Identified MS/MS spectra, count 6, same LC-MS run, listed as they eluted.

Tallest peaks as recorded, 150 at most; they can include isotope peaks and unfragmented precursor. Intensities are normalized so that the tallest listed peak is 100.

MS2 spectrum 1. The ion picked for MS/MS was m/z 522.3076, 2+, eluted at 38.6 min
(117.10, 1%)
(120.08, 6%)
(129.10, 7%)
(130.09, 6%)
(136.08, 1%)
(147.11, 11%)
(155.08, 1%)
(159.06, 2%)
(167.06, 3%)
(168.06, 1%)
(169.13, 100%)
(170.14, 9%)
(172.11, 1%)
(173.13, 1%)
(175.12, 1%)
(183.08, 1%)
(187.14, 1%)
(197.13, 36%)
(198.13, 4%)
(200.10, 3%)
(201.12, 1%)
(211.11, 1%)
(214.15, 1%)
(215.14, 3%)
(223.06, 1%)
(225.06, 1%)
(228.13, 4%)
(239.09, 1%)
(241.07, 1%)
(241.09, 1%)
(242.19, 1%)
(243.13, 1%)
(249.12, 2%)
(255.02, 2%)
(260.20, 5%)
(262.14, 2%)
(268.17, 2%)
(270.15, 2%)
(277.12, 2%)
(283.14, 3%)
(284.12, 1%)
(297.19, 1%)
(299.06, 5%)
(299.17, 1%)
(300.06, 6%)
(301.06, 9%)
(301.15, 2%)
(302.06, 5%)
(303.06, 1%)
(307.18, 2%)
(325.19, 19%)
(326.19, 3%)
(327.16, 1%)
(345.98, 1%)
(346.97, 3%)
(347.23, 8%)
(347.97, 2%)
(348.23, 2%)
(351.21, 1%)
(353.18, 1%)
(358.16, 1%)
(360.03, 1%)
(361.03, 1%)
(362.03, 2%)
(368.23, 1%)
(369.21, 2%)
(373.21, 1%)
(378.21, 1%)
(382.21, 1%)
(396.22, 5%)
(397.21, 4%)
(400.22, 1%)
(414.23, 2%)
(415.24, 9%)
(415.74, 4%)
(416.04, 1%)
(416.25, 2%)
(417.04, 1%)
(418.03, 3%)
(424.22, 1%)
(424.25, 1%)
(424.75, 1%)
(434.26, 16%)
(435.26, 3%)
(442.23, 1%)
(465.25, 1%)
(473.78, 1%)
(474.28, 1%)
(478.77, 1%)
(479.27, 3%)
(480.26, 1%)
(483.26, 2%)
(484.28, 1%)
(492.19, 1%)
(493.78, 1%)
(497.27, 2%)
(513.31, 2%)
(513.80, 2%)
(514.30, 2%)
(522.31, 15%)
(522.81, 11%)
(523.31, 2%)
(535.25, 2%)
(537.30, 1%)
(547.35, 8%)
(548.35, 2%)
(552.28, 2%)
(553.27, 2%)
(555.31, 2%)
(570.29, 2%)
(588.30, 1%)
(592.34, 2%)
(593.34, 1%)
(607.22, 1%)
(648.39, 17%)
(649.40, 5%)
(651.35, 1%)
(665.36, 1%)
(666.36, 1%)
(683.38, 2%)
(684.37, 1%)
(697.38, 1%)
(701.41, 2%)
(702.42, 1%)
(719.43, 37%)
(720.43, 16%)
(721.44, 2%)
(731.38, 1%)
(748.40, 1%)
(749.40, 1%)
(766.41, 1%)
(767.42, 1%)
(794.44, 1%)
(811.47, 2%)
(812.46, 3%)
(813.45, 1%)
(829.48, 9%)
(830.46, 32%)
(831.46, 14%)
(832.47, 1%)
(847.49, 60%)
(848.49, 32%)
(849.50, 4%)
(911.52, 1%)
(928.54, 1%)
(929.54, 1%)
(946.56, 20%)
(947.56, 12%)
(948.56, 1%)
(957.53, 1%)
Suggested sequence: PVQATLSSLK
Posterior probability: 99%
Other contenders: none in contention
Formula: C46H82N12O15
Protein match: RCC1 and BTB domain-containing protein 2 (RCBTB2, O95199)
Neutral mass: 1042.601 Da
What each peak is: 129.10 y1-H2O, 130.09 y1-NH3, 147.11 y1, 169.13 a2, 170.14 a2 13C, 172.11 int QA-CO, 173.13 int LS-CO, 187.14 int TL-CO, 197.13 b2, 198.13 b2 13C, 200.10 int QA, 201.12 int LS, 215.14 int TL, 228.13 int VQ, 242.19 y2-H2O, 260.20 y2, 283.14 int QAT-H2O, 297.19 a3, 299.17 int VQA, 301.15 int QAT, 307.18 b3-H2O, 325.19 b3, 326.19 b3 13C, 347.23 y3, 348.23 y3 13C, 368.23 a4, 373.21 int ATLS, 378.21 b4-H2O, 396.22 b4, 400.22 int VQAT, 414.23 int QATL, 415.24 y8-H2O^2+, 415.74 y8-H2O^2+ 13C, 416.25 y4-H2O, 424.25 y8^2+, 424.75 y8^2+ 13C, 434.26 y4, 435.26 y4 13C, 473.78 y9^2+, 474.28 y9^2+ 13C, 479.27 b5-H2O, 497.27 b5, 513.31 parent-H2O^2+, 522.31 parent^2+, 522.81 parent^2+ 13C, 523.31 parent^2+ 13C2, 547.35 y5, 548.35 y5 13C, 592.34 b6-H2O, 648.39 y6, 649.40 y6 13C, 701.41 y7-H2O, 719.43 y7, 720.43 y7 13C, 721.44 y7 13C2, 766.41 b8-H2O, 767.42 b8-H2O 13C, 829.48 y8-H2O, 830.46 y8-NH3, 831.46 y8-NH3 13C, 832.47 y8-NH3 13C2, 847.49 y8, 848.49 y8 13C, 849.50 y8 13C2, 928.54 y9-H2O, 929.54 y9-H2O 13C, 946.56 y9, 947.56 y9 13C, 948.56 y9 13C2

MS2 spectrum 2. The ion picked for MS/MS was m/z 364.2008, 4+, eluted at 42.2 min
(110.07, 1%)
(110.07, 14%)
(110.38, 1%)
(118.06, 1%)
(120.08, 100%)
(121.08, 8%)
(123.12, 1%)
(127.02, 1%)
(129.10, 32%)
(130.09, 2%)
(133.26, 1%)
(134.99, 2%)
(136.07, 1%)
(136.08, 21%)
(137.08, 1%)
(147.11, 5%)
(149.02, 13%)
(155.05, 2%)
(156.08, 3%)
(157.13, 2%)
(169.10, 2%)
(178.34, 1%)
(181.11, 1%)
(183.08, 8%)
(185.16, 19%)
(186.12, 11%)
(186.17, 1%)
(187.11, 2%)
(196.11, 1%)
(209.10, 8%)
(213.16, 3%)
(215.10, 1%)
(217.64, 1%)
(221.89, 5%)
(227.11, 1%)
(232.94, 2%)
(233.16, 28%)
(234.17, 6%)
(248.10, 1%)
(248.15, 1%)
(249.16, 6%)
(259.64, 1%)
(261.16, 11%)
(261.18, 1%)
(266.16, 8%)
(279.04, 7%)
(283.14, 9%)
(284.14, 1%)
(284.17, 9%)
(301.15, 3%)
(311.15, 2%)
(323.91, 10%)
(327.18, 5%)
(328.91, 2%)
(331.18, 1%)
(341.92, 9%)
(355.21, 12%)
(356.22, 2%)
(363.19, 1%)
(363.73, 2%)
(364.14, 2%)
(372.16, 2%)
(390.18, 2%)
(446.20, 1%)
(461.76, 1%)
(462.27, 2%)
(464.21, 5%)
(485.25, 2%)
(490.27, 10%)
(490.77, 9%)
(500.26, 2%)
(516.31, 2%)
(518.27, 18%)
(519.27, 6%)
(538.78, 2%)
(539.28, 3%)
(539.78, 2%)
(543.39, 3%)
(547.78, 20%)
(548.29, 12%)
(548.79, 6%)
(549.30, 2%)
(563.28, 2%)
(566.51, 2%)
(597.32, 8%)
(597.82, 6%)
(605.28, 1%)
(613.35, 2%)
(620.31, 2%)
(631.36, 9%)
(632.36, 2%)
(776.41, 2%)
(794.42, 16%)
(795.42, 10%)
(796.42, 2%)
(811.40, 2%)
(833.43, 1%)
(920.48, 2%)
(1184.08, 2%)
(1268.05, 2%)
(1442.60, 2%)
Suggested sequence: FLVDGKYIYAHK
Posterior probability: 99%
Other contenders: none in contention
Formula: C71H104N16O17
Protein match: RCC1 and BTB domain-containing protein 2 (RCBTB2, O95199)
Neutral mass: 1452.774 Da
What each peak is: 110.07 H immonium, 120.08 F immonium, 121.08 F immonium 13C, 129.10 y1-H2O, 130.09 y1-NH3, 136.08 Y immonium, 137.08 Y immonium 13C, 147.11 y1, 181.11 int AH-CO, 185.16 int LV-CO, 186.12 int GK, 186.17 int LV-CO 13C, 187.11 int VD-CO, 209.10 int AH, 213.16 int LV, 215.10 int VD, 233.16 a2, 234.17 a2 13C, 259.64 y4^2+, 261.16 b2, 266.16 y2-H2O, 284.17 y2, 301.15 int DGK, 327.18 y8^3+, 355.21 y3, 356.22 y3 13C, 372.16 int YAH, 461.76 y7^2+, 462.27 int GKYI, 464.21 int DGKY, 485.25 int IYAH, 490.27 y8^2+, 490.77 y8^2+ 13C, 500.26 y4-H2O, 518.27 y4, 519.27 y4 13C, 538.78 y9-H2O^2+, 539.28 y9-H2O^2+ 13C, 539.78 y9-H2O^2+ 13C2, 547.78 y9^2+, 548.29 y9^2+ 13C, 548.79 y9^2+ 13C2, 597.32 y10^2+, 597.82 y10^2+ 13C, 631.36 y5, 632.36 y5 13C, 794.42 y6, 795.42 y6 13C, 796.42 y6 13C2

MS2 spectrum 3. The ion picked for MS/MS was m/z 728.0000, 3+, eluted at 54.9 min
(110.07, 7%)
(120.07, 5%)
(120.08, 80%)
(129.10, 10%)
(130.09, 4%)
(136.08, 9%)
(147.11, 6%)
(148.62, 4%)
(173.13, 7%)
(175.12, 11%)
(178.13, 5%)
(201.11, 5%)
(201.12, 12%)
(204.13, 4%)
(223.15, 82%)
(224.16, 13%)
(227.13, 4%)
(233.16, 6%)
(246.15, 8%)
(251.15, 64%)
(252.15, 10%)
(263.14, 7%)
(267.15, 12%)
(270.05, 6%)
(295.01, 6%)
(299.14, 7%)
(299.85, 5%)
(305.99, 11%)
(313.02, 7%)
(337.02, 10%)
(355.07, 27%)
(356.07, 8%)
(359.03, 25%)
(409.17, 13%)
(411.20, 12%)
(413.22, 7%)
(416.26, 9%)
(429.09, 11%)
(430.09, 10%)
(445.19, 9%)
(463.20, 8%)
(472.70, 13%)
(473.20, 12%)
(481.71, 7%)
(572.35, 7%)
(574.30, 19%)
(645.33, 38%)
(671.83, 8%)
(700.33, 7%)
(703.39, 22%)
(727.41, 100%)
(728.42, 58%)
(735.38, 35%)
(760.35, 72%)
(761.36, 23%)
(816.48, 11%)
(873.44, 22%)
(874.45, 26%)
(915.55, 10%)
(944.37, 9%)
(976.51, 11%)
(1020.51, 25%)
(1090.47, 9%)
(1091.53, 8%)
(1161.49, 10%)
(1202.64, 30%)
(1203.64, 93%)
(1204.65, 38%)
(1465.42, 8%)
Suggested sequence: MPPYDEQTQAFIDAAQEAR selected as M+1
Posterior probability: 90%
Other contenders: none in contention
Formula: C94H141N25O33S
Protein match: Glucosidase 2 subunit beta (PRKCSH, P14314)
Neutral mass: 2180.978 Da (M+1 peak)
What each peak is: 120.08 F immonium, 136.08 Y immonium, 175.12 y1, 201.11 a2, 246.15 y2, 574.30 y5, 645.33 y6, 760.35 y7, 761.36 y7 13C, 873.44 y8, 874.45 y8 13C, 944.37 b8-H2O, 1020.51 y9, 1090.47 b9, 1091.53 y10, 1161.49 b10

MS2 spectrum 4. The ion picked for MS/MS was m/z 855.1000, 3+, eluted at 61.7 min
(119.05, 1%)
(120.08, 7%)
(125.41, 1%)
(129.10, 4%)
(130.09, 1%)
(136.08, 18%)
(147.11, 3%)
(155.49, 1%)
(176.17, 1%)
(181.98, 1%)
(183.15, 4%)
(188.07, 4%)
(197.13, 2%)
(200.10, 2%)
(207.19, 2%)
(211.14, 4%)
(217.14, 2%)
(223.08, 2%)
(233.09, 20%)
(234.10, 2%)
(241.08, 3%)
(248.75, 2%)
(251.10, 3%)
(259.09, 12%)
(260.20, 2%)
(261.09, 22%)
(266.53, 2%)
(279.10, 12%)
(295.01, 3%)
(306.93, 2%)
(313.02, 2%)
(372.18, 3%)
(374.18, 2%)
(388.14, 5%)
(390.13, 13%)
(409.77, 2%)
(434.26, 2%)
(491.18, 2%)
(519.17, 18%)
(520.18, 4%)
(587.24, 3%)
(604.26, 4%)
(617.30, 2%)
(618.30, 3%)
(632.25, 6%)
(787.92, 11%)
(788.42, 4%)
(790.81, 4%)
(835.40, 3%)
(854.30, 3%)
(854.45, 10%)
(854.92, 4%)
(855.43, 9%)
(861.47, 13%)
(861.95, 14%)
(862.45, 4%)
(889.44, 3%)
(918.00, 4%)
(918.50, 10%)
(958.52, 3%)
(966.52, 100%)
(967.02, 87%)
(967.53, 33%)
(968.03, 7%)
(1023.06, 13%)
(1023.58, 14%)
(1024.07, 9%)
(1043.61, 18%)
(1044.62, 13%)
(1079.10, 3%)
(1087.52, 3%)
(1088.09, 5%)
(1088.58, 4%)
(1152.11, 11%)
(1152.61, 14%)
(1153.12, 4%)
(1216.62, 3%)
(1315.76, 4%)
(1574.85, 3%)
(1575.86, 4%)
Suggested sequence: MEEELPLFSGDSGKPVQATLSSLK
Posterior probability: 99%
Other contenders: none in contention
Formula: C112H183N27O39S
Protein match: RCC1 and BTB domain-containing protein 2 (RCBTB2, O95199)
Neutral mass: 2562.278 Da
What each peak is: 120.08 F immonium, 129.10 y1-H2O, 130.09 y1-NH3, 147.11 y1, 183.15 int LP-CO, 197.13 int PV, 200.10 int QA, 211.14 int LP, 233.09 a2, 234.10 a2 13C, 241.08 int EE-H2O, 259.09 int EE, 260.20 y2, 261.09 b2, 372.18 int EEL, 388.14 int EEE, 390.13 b3, 434.26 y4, 491.18 a4, 519.17 b4, 520.18 b4 13C, 617.30 int PLFSGD, 787.92 y16^2+, 788.42 y16^2+ 13C, 918.00 y18^2+, 966.52 y19^2+, 967.02 y19^2+ 13C, 967.53 y19^2+ 13C2, 968.03 y19^2+ 13C3, 1023.06 y20^2+, 1043.61 y10, 1044.62 y10 13C, 1152.11 y22^2+, 1152.61 y22^2+ 13C, 1153.12 y22^2+ 13C2, 1216.62 y23^2+, 1315.76 y13, 1574.85 y16

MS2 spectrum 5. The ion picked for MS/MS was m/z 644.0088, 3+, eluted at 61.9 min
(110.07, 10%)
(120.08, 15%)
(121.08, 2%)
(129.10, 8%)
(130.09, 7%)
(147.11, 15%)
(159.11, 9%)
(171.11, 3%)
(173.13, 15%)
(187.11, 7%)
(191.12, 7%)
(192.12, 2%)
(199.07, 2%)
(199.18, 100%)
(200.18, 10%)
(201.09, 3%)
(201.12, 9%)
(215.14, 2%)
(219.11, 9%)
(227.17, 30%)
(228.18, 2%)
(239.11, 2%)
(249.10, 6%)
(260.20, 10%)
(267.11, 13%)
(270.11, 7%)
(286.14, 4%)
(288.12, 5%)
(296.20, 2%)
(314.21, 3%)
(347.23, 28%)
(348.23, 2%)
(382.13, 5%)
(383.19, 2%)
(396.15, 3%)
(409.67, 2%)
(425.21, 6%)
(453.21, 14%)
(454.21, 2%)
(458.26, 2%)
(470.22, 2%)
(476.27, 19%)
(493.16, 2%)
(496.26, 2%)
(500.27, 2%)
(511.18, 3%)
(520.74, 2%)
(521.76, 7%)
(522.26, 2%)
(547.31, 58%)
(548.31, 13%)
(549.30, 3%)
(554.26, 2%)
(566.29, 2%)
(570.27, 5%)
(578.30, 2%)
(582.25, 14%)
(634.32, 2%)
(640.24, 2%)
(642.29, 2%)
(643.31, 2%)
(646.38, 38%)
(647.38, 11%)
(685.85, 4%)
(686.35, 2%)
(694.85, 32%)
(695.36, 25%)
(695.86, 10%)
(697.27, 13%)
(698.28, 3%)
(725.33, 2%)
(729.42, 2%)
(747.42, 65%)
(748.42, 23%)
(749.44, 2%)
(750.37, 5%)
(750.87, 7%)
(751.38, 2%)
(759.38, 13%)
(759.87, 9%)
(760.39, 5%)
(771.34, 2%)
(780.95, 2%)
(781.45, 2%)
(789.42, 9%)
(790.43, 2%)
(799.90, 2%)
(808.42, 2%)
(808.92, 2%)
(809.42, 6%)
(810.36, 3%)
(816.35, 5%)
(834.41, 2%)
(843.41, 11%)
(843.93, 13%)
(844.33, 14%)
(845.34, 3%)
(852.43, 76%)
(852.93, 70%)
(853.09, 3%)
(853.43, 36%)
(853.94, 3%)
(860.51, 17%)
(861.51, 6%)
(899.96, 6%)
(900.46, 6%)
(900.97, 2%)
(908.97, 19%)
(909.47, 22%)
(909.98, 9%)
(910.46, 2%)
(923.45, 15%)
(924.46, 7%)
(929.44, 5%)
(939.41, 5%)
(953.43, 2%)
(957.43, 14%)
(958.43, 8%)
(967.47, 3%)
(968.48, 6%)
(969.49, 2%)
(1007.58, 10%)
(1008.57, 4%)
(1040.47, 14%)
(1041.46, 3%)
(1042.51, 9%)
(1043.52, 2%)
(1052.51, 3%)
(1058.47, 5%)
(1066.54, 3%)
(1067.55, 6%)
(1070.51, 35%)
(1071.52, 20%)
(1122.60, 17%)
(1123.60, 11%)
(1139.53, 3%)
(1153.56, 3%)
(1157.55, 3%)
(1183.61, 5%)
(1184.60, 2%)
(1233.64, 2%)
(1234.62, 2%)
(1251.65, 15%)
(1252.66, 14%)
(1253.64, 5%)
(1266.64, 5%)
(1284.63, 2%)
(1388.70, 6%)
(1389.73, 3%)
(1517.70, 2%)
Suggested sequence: LLSVEHEDFLTVAESLK
Posterior probability: 99%
Other contenders: none in contention
Formula: C87H140N20O29
Protein match: RCC1 and BTB domain-containing protein 1 (RCBTB1, Q8NDN9)
Neutral mass: 1929.005 Da
What each peak is: 110.07 H immonium, 120.08 F immonium, 121.08 F immonium 13C, 129.10 y1-H2O, 130.09 y1-NH3, 147.11 y1, 159.11 int SV-CO, 171.11 int VA, 173.13 int LS-CO, 187.11 int SV, 199.18 a2, 200.18 a2 13C, 201.09 int AE, 201.12 int LS, 215.14 int LT, 227.17 b2, 228.18 b2 13C, 239.11 int EH-CO, 249.10 int EH-H2O, 260.20 y2, 267.11 int EH, 270.11 int AES-H2O, 288.12 int AES, 296.20 b3-H2O, 314.21 b3, 347.23 y3, 348.23 y3 13C, 382.13 int HED, 396.15 int EHE, 453.21 int SVEH, 454.21 int SVEH 13C, 458.26 y4-H2O, 476.27 y4, 511.18 int EHED, 547.31 y5, 548.31 y5 13C, 646.38 y6, 647.38 y6 13C, 685.85 y12-H2O^2+, 686.35 y12-H2O^2+ 13C, 694.85 y12^2+, 695.36 y12^2+ 13C, 695.86 y12^2+ 13C2, 729.42 y7-H2O, 747.42 y7, 748.42 y7 13C, 750.37 y13-H2O^2+, 750.87 y13-H2O^2+ 13C, 751.38 y13-H2O^2+ 13C2, 759.38 y13^2+, 759.87 y13^2+ 13C, 799.90 y14-H2O^2+, 808.42 b7, 843.41 y15-H2O^2+, 852.43 y15^2+, 852.93 y15^2+ 13C, 853.43 y15^2+ 13C2, 853.94 y15^2+ 13C3, 860.51 y8, 861.51 y8 13C, 899.96 y16-H2O^2+, 900.46 y16-H2O^2+ 13C, 908.97 y16^2+, 909.47 y16^2+ 13C, 909.98 y16^2+ 13C2, 923.45 b8, 924.46 b8 13C, 1007.58 y9, 1008.57 y9 13C, 1042.51 a9, 1043.52 a9 13C, 1070.51 b9, 1071.52 b9 13C, 1122.60 y10, 1123.60 y10 13C, 1233.64 y11-H2O, 1234.62 y11-NH3, 1251.65 y11, 1252.66 y11 13C, 1266.64 b11-H2O, 1388.70 y12

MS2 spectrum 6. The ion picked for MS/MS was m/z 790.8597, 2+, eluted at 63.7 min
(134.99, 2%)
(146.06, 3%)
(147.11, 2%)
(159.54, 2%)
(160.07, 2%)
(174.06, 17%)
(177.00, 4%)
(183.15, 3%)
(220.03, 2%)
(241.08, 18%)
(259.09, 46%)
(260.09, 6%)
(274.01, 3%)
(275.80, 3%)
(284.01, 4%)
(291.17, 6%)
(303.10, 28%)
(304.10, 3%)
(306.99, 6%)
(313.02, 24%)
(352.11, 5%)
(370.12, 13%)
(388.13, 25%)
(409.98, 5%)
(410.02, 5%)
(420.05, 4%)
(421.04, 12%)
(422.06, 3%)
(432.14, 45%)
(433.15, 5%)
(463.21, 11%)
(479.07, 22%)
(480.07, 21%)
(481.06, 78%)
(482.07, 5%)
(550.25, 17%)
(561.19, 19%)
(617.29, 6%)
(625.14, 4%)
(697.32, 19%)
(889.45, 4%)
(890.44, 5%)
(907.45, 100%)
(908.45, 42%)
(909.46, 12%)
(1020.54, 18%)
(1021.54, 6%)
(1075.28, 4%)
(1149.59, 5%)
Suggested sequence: [+42.0106]-MEEELPLFSGDSGK
Posterior probability: 99%
Other contenders: none in contention
Formula: C68H105N15O26S
Protein match: RCC1 and BTB domain-containing protein 2 (RCBTB2, O95199)
Neutral mass: 1579.705 Da
What each peak is: 146.06 a1, 147.11 y1, 174.06 b1, 241.08 int EE-H2O, 259.09 int EE, 260.09 int EE 13C, 291.17 y3, 303.10 b2, 304.10 b2 13C, 370.12 int EEE-H2O, 388.13 int EEE, 432.14 b3, 433.15 b3 13C, 463.21 y5, 550.25 y6, 561.19 b4, 617.29 int PLFSGD, 697.32 y7, 889.45 y9-H2O, 907.45 y9, 908.45 y9 13C, 909.46 y9 13C2, 1020.54 y10, 1021.54 y10 13C

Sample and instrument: Sample species: Homo sapiens. Digestion was done with trypsin. Fragmented by HCD.